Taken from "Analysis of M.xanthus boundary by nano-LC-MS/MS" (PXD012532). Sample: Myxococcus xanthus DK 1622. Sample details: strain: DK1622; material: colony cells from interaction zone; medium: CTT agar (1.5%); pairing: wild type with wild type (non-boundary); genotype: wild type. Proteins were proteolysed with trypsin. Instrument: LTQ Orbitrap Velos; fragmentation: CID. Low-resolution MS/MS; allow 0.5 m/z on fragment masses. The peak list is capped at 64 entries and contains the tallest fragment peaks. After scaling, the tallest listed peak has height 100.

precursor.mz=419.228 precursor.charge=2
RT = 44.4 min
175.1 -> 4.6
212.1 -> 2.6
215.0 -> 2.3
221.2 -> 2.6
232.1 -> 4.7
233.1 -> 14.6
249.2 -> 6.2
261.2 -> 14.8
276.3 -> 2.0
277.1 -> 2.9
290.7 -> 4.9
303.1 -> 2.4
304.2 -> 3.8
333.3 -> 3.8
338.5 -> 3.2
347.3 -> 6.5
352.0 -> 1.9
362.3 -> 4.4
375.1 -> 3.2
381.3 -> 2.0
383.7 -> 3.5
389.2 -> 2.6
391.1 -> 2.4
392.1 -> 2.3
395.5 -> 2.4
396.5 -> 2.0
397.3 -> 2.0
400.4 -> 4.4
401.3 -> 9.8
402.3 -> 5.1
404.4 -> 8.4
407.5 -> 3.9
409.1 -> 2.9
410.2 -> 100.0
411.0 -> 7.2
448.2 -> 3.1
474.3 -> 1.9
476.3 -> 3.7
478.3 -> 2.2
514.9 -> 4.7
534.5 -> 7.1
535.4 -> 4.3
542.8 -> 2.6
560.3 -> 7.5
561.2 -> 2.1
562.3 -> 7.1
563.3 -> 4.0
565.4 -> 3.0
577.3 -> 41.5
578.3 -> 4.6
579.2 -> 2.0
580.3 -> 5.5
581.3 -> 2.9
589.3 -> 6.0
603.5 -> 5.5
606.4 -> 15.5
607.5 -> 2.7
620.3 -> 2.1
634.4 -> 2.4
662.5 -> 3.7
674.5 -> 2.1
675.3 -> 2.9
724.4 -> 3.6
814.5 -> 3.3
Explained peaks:
mz,ion
175.1,y1
276.3,y2
347.3,y3
476.3,y4
577.3,y5
724.4,y6
261.2,b2
362.3,b3
562.3,b5
560.3,y5-NH3
233.1,a2
410.2,p-H2O(2+)
561.2,y5-NH3+i
578.3,y5+i
Call: LFTEATR
Certainty: 99%
PTMs: none
Elemental formula: C37H60N10O12
Theoretical neutral mass: 836.4392 Da
Share of listed intensity explained: 53%
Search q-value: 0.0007
From protein: Putative pterin-4-alpha-carbinolamine dehydratase (MXAN_6773, Q1CXI3)
Organism: Myxococcus xanthus
Precursor neutral mass: 836.441 Da
Order taken from the database: none